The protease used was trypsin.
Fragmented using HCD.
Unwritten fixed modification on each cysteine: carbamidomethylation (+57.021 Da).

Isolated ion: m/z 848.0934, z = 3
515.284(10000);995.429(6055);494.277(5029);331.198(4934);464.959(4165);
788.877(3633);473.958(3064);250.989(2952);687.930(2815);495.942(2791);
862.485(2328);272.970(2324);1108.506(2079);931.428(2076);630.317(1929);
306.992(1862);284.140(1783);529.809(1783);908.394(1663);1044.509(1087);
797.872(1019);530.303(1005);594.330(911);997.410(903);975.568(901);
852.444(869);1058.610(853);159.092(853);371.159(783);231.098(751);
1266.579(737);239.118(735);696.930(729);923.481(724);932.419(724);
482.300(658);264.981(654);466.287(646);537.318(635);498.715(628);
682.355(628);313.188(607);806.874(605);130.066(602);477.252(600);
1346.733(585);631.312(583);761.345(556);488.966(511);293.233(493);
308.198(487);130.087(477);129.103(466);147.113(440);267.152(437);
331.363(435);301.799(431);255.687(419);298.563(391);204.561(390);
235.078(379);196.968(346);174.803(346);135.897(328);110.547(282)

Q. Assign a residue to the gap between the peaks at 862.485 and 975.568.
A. Gap 113.083: leucine or isoleucine (L/I), residue mass 113.084.

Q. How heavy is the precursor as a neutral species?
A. The m/z less the proton mass (1.00728), all multiplied by 3, is 2541.258 Da.

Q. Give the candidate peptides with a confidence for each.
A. WPPLPGTLLTEASALSM[Oxidation]MDPSPSK, 90% / WPPLPGTLLTEASALSMM[Oxidation]DPSPSK, 10%
Positional isomers that this scan does not fully resolve.

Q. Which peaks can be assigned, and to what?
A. y1-H2O at 129.103 | y1-NH3 at 130.087 | y1 at 147.113 | imm(W) at 159.092 | int. TE at 231.098 | int. SM[Oxidation] at 235.078 | b2 at 284.140 | int. PPL at 308.198 | y3-H2O at 313.188 | y3 at 331.198 | int. PGTLL at 482.300 | b4 at 494.277 | y5 at 515.284 | y6 at 630.317 | y7 at 761.345 | b8 at 862.485 | y8 at 908.394 | y9-CH4SO at 931.428 | b9 at 975.568 | y9 at 995.429 | y10-CH4SO at 1044.509 | b10-H2O at 1058.610 | y10 at 1108.506 | y12 at 1266.579